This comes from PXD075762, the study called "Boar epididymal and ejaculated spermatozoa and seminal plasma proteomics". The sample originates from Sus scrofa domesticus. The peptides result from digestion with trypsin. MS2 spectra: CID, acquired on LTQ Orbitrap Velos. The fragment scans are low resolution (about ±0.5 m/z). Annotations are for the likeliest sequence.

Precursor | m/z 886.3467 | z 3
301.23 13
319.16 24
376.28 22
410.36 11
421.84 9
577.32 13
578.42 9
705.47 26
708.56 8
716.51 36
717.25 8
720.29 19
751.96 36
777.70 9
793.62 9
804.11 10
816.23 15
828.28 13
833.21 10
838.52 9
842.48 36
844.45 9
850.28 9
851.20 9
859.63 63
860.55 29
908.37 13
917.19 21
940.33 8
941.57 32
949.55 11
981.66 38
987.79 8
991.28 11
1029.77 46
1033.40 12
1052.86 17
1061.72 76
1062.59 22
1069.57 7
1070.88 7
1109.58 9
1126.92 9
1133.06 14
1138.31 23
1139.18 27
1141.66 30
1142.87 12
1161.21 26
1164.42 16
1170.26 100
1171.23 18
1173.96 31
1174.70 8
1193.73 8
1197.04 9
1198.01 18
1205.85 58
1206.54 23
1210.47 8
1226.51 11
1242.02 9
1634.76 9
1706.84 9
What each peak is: 577.32 y4, 705.47 y5 +Q, 842.48 y6 +H, 421.84 y6++, 941.57 y7 +V, 1069.57 y8 +Q, 716.51 y11++ +SM[Oxidation]Q, 751.96 y12++ +A, 816.23 y13++ +Q, 859.63 y14++ +S, 917.19 y15++ +D, 981.66 y16++ +E, 1061.72 y17++ +C[Carbamidomethyl], 1141.66 y18++ +C[Carbamidomethyl], 1170.26 y19++ +G, 1205.85 y20++ +A, 804.11 y20+++, 833.21 y21+++ +S, 319.16 b3 +C[Carbamidomethyl]SA, 376.28 b4 +G, 940.33 b8, 1226.51 b11 +SQA, 1242.02 b21++, 1161.21 y19-H2O++, 301.23 b3-H2O
Peptide candidates:
- C[Carbamidomethyl]SAGC[Carbamidomethyl]C[Carbamidomethyl]EDSQASM[Oxidation]QQVHQC[Carbamidomethyl]IER, 99%
Explained intensity: 57% | Cleavages seen: 17 of 21 | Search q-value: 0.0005